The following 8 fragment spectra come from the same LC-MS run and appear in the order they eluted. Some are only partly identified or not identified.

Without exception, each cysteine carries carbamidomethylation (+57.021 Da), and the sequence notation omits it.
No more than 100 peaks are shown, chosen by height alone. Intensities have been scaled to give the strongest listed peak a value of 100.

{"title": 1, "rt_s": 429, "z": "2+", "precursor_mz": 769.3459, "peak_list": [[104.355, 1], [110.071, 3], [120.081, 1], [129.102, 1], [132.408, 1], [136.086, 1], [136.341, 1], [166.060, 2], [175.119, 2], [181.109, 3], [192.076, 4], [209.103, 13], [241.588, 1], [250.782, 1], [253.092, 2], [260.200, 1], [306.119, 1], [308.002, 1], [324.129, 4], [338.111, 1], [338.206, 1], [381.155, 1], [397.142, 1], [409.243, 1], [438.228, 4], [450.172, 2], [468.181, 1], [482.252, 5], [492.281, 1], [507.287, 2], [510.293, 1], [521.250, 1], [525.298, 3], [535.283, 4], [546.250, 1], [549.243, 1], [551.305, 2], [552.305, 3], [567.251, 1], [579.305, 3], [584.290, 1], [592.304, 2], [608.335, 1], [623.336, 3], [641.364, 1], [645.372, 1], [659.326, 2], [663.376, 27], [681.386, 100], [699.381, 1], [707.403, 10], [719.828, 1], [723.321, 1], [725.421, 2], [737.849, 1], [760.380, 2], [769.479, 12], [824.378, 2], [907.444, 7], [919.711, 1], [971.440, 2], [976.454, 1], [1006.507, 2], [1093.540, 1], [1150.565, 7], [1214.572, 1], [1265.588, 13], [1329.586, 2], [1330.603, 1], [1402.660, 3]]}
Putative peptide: AHDGSVFTLCQM[Oxidation]R 0.90
Modifications: oxidation on M12 | Error: -2.7 ppm | Explained intensity: 26% | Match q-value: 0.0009 | Observed mass: 1536.677 Da
Peak labels:
| m/z | ion |
|---|---|
| 175.12 | y1 |
| 723.32 | y5 |
| 824.38 | y6 |
| 971.44 | y7 |
| 1214.57 | y10 |
| 1329.59 | y11 |
| 209.10 | b2 |
| 324.13 | b3 |
| 381.16 | b4 |
| 468.18 | b5 |
| 567.25 | b6 |
| 659.33 | y5-CH4SO |
| 760.38 | y6-CH4SO |
| 907.44 | y7-CH4SO |
| 1006.51 | y8-CH4SO |
| 1093.54 | y9-CH4SO |
| 1150.57 | y10-CH4SO |
| 1265.59 | y11-CH4SO |
| 306.12 | b3-H2O |
| 450.17 | b5-H2O |
| 549.24 | b6-H2O |
| 181.11 | a2 |
| 110.07 | immonium H |
| 120.08 | immonium F |

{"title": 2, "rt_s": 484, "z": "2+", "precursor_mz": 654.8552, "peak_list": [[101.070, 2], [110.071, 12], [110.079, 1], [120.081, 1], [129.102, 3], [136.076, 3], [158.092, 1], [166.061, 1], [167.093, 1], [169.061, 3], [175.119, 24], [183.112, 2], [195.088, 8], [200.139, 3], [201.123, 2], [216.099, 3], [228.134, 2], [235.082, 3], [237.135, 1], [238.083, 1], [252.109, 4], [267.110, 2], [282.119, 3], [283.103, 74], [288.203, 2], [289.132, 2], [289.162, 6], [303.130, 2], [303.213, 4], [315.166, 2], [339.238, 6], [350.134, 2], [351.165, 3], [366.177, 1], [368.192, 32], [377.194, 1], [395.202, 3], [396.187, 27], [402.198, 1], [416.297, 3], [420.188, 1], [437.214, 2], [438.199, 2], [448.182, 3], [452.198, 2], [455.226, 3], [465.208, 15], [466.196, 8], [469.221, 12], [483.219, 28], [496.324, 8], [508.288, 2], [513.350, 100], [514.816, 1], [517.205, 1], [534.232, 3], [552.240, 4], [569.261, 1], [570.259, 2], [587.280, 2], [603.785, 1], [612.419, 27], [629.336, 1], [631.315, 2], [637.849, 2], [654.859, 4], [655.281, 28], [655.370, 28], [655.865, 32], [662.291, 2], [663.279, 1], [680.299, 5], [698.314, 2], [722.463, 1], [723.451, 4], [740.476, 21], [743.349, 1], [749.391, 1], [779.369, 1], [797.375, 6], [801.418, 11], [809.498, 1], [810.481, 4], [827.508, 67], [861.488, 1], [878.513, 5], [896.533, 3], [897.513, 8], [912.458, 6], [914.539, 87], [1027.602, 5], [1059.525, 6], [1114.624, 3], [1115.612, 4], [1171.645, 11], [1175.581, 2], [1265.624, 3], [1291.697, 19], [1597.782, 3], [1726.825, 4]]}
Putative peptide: HGSLIGLVQDNR 0.90
Modifications: none | Error: +1.0 ppm | Explained intensity: 11% | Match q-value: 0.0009 | Observed mass: 1307.696 Da
Peak labels:
| m/z | ion |
|---|---|
| 175.12 | y1 |
| 289.16 | y2 |
| 631.32 | y5 |
| 801.42 | y7 |
| 1114.62 | y10 |
| 1171.65 | y11 |
| 195.09 | b2 |
| 282.12 | b3 |
| 395.20 | b4 |
| 508.29 | b5 |
| 158.09 | y1-NH3 |
| 377.19 | b4-H2O |
| 167.09 | a2 |
| 654.86 | p++ |
| 101.07 | immonium Q |
| 110.07 | immonium H |

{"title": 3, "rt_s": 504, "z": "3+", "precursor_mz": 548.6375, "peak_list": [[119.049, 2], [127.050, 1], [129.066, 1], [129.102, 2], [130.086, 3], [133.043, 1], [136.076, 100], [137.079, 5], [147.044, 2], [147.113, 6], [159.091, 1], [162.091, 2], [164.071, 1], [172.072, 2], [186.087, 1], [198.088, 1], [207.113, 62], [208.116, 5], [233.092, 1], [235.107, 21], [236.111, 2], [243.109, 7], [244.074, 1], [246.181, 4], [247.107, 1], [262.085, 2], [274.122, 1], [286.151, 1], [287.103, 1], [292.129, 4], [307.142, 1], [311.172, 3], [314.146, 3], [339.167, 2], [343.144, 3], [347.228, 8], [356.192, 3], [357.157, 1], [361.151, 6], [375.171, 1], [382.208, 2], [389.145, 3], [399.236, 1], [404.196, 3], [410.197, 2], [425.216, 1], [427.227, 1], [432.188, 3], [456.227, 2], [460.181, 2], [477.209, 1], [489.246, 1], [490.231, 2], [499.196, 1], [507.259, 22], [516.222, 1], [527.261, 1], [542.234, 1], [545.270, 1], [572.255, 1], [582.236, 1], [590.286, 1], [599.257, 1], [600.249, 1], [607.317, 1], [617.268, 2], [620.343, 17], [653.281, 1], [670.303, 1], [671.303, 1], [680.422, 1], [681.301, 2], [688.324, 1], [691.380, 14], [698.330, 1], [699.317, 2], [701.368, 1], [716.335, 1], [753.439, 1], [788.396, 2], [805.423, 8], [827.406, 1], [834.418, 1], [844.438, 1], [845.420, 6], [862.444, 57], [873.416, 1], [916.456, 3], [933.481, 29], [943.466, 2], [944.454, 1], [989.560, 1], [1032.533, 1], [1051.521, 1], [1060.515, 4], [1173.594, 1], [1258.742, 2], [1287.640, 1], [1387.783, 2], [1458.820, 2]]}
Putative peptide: GGAAELRPPDVGHVLR 0.60
Observed mass: 1642.891 Da
Peak labels:
| m/z | ion |
|---|---|
| 680.42 | y6 |
| 989.56 | y9 |
| 1258.74 | y11 |
| 1387.78 | y12 |
| 1458.82 | y13 |
| 186.09 | b3 |

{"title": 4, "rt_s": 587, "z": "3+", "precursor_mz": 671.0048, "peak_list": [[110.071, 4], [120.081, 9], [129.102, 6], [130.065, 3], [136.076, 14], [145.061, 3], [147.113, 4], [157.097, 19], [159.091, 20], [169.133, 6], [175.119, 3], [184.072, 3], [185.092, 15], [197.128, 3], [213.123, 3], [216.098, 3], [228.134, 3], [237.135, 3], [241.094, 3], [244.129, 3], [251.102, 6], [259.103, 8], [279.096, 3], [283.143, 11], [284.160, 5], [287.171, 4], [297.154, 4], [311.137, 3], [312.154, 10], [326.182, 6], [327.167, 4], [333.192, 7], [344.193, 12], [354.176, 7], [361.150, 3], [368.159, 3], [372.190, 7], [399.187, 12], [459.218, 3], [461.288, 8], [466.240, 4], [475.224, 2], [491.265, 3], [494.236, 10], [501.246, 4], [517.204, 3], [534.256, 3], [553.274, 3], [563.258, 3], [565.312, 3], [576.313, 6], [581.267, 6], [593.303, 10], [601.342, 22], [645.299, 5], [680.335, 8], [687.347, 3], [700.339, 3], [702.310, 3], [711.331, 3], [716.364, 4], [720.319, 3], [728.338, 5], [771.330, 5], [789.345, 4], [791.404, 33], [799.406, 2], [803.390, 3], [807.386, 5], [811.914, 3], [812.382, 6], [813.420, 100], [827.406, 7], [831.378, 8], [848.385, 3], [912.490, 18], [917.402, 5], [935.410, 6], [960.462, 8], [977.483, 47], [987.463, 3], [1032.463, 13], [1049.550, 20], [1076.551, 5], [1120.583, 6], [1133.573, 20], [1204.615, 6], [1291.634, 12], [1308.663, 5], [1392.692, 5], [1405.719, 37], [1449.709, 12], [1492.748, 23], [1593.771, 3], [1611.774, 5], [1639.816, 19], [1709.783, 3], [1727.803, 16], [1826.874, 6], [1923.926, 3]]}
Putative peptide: GSGGLFSPSTAHVPDGALGQR 0.99
Modifications: none | Error: +0.3 ppm | Explained intensity: 54% | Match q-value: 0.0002 | Observed mass: 2009.993 Da
Peak labels:
| m/z | ion |
|---|---|
| 175.12 | y1 |
| 601.34 | y6 |
| 716.36 | y7 |
| 813.42 | y8 |
| 912.49 | y9 |
| 1049.55 | y10 |
| 1120.58 | y11 |
| 1308.66 | y13 |
| 1405.72 | y14 |
| 1492.75 | y15 |
| 1639.82 | y16 |
| 977.48 | y20++ |
| 145.06 | b2 |
| 259.10 | b4 |
| 372.19 | b5 |
| 1204.62 | y12-NH3 |
| 1291.63 | y13-NH3 |
| 184.07 | b3-H2O |
| 241.09 | b4-H2O |
| 354.18 | b5-H2O |
| 501.25 | b6-H2O |
| 344.19 | a5 |
| 157.10 | internal SP-CO |
| 169.13 | internal VP-CO |
| 185.09 | internal SP |
| 197.13 | internal VP |
| 228.13 | internal GGL |
| 237.14 | internal HV |
| 312.15 | internal VPD |
| 494.24 | internal PSTAH |
| 593.30 | internal PSTAHV |
| 110.07 | immonium H |
| 120.08 | immonium F |

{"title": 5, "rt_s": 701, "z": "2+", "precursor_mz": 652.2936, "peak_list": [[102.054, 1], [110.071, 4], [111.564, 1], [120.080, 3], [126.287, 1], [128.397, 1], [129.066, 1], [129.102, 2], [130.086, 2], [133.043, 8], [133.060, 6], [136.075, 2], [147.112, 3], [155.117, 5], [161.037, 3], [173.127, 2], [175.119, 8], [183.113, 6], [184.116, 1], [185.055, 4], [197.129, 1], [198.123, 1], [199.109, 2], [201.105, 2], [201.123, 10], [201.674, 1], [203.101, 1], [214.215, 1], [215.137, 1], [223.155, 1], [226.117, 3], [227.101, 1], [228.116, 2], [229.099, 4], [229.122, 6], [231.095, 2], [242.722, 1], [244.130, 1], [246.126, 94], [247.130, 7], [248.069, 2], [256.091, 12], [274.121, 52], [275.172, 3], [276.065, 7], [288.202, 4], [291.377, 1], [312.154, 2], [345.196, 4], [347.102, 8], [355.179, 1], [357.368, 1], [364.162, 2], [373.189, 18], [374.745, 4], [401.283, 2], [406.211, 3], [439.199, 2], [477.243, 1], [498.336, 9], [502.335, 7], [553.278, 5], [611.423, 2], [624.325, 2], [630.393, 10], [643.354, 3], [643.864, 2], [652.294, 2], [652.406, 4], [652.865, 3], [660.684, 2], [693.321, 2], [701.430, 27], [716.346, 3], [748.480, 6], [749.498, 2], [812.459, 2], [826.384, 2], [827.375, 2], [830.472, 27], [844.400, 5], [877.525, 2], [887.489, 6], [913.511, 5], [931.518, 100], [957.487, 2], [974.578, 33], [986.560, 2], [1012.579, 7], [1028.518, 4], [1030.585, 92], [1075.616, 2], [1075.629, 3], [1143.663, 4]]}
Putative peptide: DCAIQYFMQK 0.90
Modifications: only the fixed ones | Error: -0.8 ppm | Explained intensity: 9% | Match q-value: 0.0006 | Observed mass: 1302.573 Da
Peak labels:
| m/z | ion |
|---|---|
| 147.11 | y1 |
| 275.17 | y2 |
| 406.21 | y3 |
| 553.28 | y4 |
| 716.35 | y5 |
| 844.40 | y6 |
| 957.49 | y7 |
| 1028.52 | y8 |
| 276.07 | b2 |
| 347.10 | b3 |
| 129.10 | y1-H2O |
| 130.09 | y1-NH3 |
| 827.38 | y6-NH3 |
| 248.07 | a2 |
| 652.29 | p++ |
| 120.08 | immonium F |
| 133.04 | immonium C(cam) |
| 136.08 | immonium Y |

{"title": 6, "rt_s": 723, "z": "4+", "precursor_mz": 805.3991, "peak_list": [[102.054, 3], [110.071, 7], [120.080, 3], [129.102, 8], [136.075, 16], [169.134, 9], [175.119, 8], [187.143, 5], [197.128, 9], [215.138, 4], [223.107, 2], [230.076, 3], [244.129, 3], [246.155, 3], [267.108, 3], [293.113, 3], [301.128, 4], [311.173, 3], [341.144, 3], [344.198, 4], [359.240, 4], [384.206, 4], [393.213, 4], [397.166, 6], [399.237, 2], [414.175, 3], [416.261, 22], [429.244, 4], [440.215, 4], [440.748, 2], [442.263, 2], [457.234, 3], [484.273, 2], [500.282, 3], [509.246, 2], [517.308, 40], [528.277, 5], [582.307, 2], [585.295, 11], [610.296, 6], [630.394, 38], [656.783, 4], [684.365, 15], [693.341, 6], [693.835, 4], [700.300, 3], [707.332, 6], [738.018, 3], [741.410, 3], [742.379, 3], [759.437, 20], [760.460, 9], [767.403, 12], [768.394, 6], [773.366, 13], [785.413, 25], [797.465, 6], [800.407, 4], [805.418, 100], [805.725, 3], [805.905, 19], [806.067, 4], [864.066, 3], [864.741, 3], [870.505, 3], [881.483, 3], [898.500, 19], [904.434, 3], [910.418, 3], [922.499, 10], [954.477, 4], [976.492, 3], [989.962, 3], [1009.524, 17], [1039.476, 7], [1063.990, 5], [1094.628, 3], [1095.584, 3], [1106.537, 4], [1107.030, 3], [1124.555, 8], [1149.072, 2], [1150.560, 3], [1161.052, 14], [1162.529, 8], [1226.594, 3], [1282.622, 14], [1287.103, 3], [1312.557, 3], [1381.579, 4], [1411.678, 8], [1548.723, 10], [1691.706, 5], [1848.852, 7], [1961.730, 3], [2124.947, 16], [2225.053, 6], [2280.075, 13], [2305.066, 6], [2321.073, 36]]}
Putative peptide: KDNVAGVTLPVFEHYHEGTDSYELTGLAR 0.99
Modifications: none | Error: -0.2 ppm | Explained intensity: 64% | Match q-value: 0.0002 | Observed mass: 3217.567 Da
Peak labels:
| m/z | ion |
|---|---|
| 175.12 | y1 |
| 246.16 | y2 |
| 359.24 | y3 |
| 416.26 | y4 |
| 517.31 | y5 |
| 630.39 | y6 |
| 759.44 | y7 |
| 922.50 | y8 |
| 1009.52 | y9 |
| 1124.56 | y10 |
| 1282.62 | y12 |
| 1411.68 | y13 |
| 1548.72 | y14 |
| 1848.85 | y16 |
| 2124.95 | y18 |
| 2321.07 | y20 |
| 1161.05 | y20++ |
| 954.48 | y26+++ |
| 244.13 | b2 |
| 457.23 | b4 |
| 528.28 | b5 |
| 585.30 | b6 |
| 684.37 | b7 |
| 785.41 | b8 |
| 393.21 | b8++ |
| 898.50 | b9 |
| 1094.63 | b11 |
| 399.24 | y4-NH3 |
| 500.28 | y5-NH3 |
| 1106.54 | y10-H2O |
| 341.14 | b3-NH3 |
| 440.22 | b4-NH3 |
| 767.40 | b8-H2O |
| 768.39 | b8-NH3 |
| 384.21 | b8-H2O++ |
| 881.48 | b9-NH3 |
| 440.75 | b9-H2O++ |
| 2280.08 | b21-NH3 |
| 429.24 | a4 |
| 870.51 | a9 |
| 169.13 | internal PV-CO |
| 187.14 | internal TL-CO |
| 197.13 | internal PV |
| 215.14 | internal TL |
| 230.08 | internal DN |
| 267.11 | internal EH |
| 293.11 | internal YE |
| 301.13 | internal HY |
| 344.20 | internal PVF |
| 414.18 | internal FEH |
| 610.30 | internal PVFEH |
| 773.37 | internal PVFEHY |
| 102.05 | immonium E |
| 110.07 | immonium H |
| 120.08 | immonium F |
| 136.08 | immonium Y |

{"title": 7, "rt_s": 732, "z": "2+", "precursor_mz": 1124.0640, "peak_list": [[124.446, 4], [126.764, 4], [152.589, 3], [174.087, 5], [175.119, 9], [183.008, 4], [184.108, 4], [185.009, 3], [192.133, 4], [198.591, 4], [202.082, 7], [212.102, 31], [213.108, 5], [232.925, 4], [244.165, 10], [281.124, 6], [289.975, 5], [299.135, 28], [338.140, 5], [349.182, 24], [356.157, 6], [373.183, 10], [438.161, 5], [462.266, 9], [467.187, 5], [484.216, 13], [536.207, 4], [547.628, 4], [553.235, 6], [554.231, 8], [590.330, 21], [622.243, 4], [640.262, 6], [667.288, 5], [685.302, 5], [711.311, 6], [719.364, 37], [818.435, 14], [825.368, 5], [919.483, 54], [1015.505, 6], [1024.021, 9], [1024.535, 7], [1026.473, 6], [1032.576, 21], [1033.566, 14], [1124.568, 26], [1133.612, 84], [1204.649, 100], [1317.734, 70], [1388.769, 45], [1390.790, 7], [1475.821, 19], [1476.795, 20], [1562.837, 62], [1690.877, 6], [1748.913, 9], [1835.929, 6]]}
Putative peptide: NSPNSGQSSALATLTVEQLSSR 0.99
Modifications: none | Error: -0.2 ppm | Explained intensity: 74% | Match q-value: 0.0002 | Observed mass: 2246.113 Da
Peak labels:
| m/z | ion |
|---|---|
| 175.12 | y1 |
| 349.18 | y3 |
| 462.27 | y4 |
| 590.33 | y5 |
| 719.36 | y6 |
| 818.44 | y7 |
| 919.48 | y8 |
| 1032.58 | y9 |
| 1133.61 | y10 |
| 1204.65 | y11 |
| 1317.73 | y12 |
| 1388.77 | y13 |
| 1475.82 | y14 |
| 1562.84 | y15 |
| 1690.88 | y16 |
| 202.08 | b2 |
| 299.14 | b3 |
| 281.12 | b3-H2O |
| 174.09 | a2 |
| 184.11 | internal PN-CO |
| 212.10 | internal PN |
| 356.16 | internal PNSG |
| 484.22 | internal PNSGQ |
| 213.11 | internal PN isotope |

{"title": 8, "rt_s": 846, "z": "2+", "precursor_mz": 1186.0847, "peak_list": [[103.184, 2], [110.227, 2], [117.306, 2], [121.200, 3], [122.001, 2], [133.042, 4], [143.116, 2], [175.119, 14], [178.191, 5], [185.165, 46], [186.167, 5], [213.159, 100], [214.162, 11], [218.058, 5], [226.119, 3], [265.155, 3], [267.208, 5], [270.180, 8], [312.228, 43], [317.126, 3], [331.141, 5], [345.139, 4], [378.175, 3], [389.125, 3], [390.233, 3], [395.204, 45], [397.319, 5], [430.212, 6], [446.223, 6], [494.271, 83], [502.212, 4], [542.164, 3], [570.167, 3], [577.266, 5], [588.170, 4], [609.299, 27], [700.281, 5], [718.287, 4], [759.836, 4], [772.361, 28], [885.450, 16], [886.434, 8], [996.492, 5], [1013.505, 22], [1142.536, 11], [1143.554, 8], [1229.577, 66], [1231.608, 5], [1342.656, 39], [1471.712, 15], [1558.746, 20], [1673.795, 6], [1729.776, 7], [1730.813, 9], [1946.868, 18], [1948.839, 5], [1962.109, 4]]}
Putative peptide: VLVIGCGNSELSEQLYDVGYR 0.99
Modifications: only the fixed ones | Error: +1.0 ppm | Explained intensity: 83% | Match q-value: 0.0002 | Observed mass: 2370.155 Da
Peak labels:
| m/z | ion |
|---|---|
| 175.12 | y1 |
| 395.20 | y3 |
| 494.27 | y4 |
| 609.30 | y5 |
| 772.36 | y6 |
| 885.45 | y7 |
| 1013.51 | y8 |
| 1142.54 | y9 |
| 1229.58 | y10 |
| 1342.66 | y11 |
| 1471.71 | y12 |
| 1558.75 | y13 |
| 1946.87 | y17 |
| 213.16 | b2 |
| 312.23 | b3 |
| 378.18 | y3-NH3 |
| 185.17 | a2 |
| 218.06 | internal GC |
| 270.18 | internal VIG |
| 331.14 | internal IGC |
| 345.14 | internal SEQ |
| 389.13 | internal GCGN |
| 430.21 | internal VIGC |
| 133.04 | immonium C(cam) |
| 186.17 | a2 isotope |
| 214.16 | b2 isotope |

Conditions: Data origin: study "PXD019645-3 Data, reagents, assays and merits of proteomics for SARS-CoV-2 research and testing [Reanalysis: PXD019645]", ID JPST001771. Sample conditions: material: cells. The protease used was trypsin. Instrument for these spectra: Orbitrap Fusion Lumos.